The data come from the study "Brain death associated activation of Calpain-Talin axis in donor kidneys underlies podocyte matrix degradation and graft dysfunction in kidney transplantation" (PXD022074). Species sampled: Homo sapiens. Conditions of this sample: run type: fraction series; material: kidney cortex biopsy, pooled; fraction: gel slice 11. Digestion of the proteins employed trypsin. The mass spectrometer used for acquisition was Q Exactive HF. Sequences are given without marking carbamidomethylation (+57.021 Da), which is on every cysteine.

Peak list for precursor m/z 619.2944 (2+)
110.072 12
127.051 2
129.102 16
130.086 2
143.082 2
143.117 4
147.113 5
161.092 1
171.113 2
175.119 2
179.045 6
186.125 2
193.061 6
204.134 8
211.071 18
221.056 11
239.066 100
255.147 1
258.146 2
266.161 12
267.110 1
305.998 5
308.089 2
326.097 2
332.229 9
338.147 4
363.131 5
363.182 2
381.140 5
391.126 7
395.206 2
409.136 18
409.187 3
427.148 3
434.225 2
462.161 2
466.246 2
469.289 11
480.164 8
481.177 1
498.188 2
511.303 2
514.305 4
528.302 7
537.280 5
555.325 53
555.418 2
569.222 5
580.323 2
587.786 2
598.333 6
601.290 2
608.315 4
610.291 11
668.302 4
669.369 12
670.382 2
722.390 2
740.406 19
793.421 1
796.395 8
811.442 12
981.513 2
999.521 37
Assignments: 239.066 = b2, 999.521 = y10, 740.406 = y7, 211.071 = a2, 409.136 = b4-18, 129.102 = y1-18, 110.072 = immonium H, 669.369 = y6, 266.161 = int HK, 811.442 = y8, 469.289 = y4, 221.056 = b2-18, 610.291 = precursor-18^2+, 332.229 = y3, 480.164 = b5-18, 204.134 = y2, 598.333 = y5, 147.113 = y1, 569.222 = b6, 338.147 = int AEH, 409.187 = int AAEH, 427.148 = b4, 308.089 = b3-18, 722.390 = y7-18, 130.086 = y1-17, 395.206 = int EHK, 498.188 = b5, 981.513 = y10-18, 580.323 = y5-18, 326.097 = b3, 186.125 = y2-18, 143.082 = int AA, 793.421 = y8-18, 267.110 = int EH
Potential peptides:
1) SESTAAAEHKGK, carrying a sodium ion in place of a proton (+21.982 Da) at an undetermined site [strong]
Taxon: Homo sapiens; Measured neutral mass: 1236.574 Da